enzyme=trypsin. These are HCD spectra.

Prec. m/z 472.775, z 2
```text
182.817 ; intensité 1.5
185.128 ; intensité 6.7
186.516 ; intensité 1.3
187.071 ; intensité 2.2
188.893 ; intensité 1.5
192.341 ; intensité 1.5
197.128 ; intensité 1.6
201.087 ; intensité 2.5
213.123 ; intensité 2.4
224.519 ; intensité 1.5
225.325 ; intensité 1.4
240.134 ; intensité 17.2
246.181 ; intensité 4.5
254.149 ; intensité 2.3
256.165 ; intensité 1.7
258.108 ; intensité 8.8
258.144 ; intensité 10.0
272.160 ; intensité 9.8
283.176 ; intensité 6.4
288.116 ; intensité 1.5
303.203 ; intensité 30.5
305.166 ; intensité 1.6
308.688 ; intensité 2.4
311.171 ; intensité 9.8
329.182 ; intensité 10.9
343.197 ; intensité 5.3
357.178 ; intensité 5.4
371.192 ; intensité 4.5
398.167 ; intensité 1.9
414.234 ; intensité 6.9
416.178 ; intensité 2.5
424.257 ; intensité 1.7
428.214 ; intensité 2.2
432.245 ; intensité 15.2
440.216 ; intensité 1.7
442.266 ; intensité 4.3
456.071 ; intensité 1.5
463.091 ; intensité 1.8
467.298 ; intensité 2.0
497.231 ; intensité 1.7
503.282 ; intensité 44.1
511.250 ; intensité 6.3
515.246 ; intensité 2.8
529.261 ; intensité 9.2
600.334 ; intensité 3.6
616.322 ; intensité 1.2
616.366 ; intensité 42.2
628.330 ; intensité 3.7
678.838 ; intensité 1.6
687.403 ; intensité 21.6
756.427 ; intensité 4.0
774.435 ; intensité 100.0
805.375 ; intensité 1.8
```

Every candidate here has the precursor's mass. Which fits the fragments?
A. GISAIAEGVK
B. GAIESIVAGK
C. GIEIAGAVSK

Answer: A

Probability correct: 0.99
Ion assignments:
185.128  internal AI
187.071  internal EG
201.087  internal AE
240.134  b3-H2O
246.181  y2
254.149  internal ISA-H2O
256.165  internal AIA
258.108  internal AEG
258.144  b3
272.160  internal ISA
303.203  y3
308.688  y6++
311.171  b4-H2O
329.182  b4
343.197  internal SAIA
357.178  internal AEGV
371.192  internal IAEG
414.234  y4-H2O
424.257  b5-H2O
432.245  y4
442.266  b5
503.282  y5
616.366  y6
687.403  y7
756.427  y8-H2O
774.435  y8